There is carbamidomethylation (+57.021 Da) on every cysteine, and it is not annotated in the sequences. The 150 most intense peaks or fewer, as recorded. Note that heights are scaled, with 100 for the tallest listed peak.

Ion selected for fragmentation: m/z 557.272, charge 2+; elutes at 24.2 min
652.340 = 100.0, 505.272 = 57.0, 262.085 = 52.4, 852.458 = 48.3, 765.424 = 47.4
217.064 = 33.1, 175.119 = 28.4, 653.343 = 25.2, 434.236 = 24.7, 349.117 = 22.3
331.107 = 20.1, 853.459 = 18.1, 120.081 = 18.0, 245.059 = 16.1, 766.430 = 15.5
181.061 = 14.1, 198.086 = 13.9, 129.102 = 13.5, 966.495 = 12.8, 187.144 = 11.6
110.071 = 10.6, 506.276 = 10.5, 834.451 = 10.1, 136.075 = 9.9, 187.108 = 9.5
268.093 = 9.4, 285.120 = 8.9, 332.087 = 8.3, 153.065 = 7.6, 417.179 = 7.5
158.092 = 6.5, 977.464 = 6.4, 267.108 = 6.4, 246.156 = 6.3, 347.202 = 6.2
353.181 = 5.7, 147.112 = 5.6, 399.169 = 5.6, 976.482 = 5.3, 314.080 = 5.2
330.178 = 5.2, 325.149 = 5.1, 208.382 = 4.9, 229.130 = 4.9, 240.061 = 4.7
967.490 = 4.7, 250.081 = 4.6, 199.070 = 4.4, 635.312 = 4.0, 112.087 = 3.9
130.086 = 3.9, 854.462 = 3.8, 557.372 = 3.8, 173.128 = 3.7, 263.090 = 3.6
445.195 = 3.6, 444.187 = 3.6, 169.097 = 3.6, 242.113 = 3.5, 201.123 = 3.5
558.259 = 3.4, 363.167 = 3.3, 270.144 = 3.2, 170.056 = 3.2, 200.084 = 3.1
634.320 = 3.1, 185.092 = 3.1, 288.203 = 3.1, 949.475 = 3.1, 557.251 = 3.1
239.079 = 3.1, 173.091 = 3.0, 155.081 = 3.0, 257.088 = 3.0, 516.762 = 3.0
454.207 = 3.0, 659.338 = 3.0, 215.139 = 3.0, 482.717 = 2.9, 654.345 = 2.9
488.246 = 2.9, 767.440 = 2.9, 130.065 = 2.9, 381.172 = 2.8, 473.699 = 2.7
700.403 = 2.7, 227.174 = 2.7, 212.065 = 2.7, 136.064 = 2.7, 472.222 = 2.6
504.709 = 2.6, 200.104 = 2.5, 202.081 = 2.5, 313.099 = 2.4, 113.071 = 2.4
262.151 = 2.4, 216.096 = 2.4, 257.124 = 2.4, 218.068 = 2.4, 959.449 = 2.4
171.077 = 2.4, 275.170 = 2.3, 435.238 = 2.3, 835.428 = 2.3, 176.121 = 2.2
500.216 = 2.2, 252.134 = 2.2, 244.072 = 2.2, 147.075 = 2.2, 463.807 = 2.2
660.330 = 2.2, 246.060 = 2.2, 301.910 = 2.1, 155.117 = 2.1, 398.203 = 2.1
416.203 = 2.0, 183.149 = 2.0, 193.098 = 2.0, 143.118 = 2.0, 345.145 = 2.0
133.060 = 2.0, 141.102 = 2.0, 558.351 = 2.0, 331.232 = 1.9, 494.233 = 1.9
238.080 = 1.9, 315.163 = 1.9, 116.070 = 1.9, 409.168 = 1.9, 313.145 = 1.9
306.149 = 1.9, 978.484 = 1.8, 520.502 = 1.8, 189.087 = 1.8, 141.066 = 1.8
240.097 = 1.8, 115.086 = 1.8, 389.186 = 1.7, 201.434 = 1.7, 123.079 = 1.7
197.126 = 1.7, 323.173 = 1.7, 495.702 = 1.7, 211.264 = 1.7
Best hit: M(ox)NSLFASTAR
How sure: 99%
Runners-up: none
Chemical formula: C46H76N14O16S
Monoisotopic mass: 1112.5284 Da
Matched intensity: 64%
Bond coverage: 9 of 9
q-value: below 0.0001
Precursor neutral mass: 1112.529 Da
Interpreted peaks: 175.119 y1, 246.156 y2, 347.202 y3, 434.236 y4, 505.272 y5, 652.340 y6, 765.424 y7, 852.458 y8, 966.495 y9, 262.085 b2, 349.117 b3, 158.092 y1-NH3, 229.130 y2-NH3, 330.178 y3-NH3, 488.246 y5-NH3, 635.312 y6-NH3, 834.451 y8-H2O, 835.428 y8-NH3, 949.475 y9-NH3, 198.086 b2-CH4SO, 244.072 b2-H2O, 245.059 b2-NH3, 285.120 b3-CH4SO, 331.107 b3-H2O, 332.087 b3-NH3, 398.203 b4-CH4SO, 444.187 b4-H2O, 155.081 int. TA-H2O, 171.077 int. ST-H2O, 173.091 int. TA, 173.128 int. SL-CO, 189.087 int. ST, 201.123 int. SL, 202.081 int. NS, 315.163 int. NSL, 112.087 immonium R-NH3, 120.081 immonium F, 176.121 y1 isotope, 246.060 b2-NH3 isotope, 263.090 b2 isotope, 435.238 y4 isotope, 506.276 y5 isotope, 653.343 y6 isotope, 654.345 y6 2nd isotope, 766.430 y7 isotope, 767.440 y7 2nd isotope, 853.459 y8 isotope, 854.462 y8 2nd isotope, 967.490 y9 isotope

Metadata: Proteins were digested with trypsin. The mass spectrometer used was Q Exactive, with HCD as the fragmentation method.